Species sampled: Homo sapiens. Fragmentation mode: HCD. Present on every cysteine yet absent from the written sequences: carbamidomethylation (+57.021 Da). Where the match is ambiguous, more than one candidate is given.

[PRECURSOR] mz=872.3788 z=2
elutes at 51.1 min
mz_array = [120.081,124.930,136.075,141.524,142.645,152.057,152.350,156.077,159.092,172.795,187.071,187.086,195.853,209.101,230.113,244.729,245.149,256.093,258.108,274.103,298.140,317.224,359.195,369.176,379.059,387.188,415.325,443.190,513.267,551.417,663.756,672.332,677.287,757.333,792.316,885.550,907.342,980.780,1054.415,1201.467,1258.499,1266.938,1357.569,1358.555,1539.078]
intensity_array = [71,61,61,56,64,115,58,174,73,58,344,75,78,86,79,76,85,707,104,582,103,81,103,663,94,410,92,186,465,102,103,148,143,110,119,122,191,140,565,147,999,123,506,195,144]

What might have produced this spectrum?
* DASIVGFFDDSFSEAH: 99%

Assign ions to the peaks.
120.08: imm(F), 156.08: y(1)+, 187.07: b(2)+, 209.10: y(2)-H2O+, 256.09: b(3)-H2O+, 274.10: b(3)+, 359.20: a(4)+, 369.18: b(4)-H2O+, 387.19: b(4)+, 443.19: y(4)+, 672.33: b(7)-H2O+, 677.29: y(6)+, 792.32: y(7)+, 907.34: y(8)+, 1054.42: y(9)+, 1258.50: y(11)+, 1357.57: y(12)+

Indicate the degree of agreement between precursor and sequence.
The theoretical m/z is 872.3785, which gives an error of +0.4 ppm.

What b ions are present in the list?
b2, b3 and b4.

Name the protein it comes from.
Protein disulfide-isomerase A3 (PDIA3, P30101), residues 153 to 168.